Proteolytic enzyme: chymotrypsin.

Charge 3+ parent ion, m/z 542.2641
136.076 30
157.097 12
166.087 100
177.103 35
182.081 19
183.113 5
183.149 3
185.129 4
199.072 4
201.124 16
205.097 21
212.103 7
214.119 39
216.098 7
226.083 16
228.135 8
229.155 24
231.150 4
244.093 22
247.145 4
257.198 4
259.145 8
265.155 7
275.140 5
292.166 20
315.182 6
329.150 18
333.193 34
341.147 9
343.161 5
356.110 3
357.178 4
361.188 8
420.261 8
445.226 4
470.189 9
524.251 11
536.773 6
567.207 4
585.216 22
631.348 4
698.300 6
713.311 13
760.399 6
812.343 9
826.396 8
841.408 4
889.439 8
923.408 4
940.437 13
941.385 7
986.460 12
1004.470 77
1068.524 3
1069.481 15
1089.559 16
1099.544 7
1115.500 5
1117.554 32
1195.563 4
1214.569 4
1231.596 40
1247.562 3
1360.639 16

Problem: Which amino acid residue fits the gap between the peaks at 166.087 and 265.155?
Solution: The two peaks differ by 99.068; this matches valine (V), residue mass 99.068.

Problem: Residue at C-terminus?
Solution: Phenylalanine, F.

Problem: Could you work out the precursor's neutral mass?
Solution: A neutral mass of 1623.770 Da follows from (m/z − 1.00728) × 3.

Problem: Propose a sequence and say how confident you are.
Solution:
1. YKKPNEEDINEVF: 0.99

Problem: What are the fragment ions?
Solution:
| m/z | ion |
|---|---|
| 136.076 | Imm-Y |
| 166.087 | y1 |
| 212.103 | int PN |
| 216.098 | int NE-CO |
| 226.083 | int NE-H2O |
| 228.135 | int IN |
| 244.093 | int NE |
| 247.145 | y2-H2O |
| 257.198 | int KK |
| 265.155 | y2 |
| 275.140 | b2-NH3 |
| 292.166 | b2 |
| 341.147 | int PNE |
| 343.161 | int DIN |
| 357.178 | int INE |
| 420.261 | b3 |
| 445.226 | b7^2 |
| 470.189 | int PNEE |
| 585.216 | int PNEED |
| 698.300 | int PNEEDI |
| 760.399 | b6 |
| 889.439 | b7 |
| 986.460 | b8-H2O |
| 1004.470 | b8 |
| 1089.559 | a9 |
| 1099.544 | b9-H2O |
| 1117.554 | b9 |
| 1214.569 | b10-NH3 |
| 1231.596 | b10 |
| 1360.639 | b11 |

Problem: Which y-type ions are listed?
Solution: y1 and y2.

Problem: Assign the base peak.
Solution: m/z 166.087 is labelled y1, which refers to the last residue (F), charge 1+.

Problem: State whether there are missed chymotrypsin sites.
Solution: 1 missed, following Y1.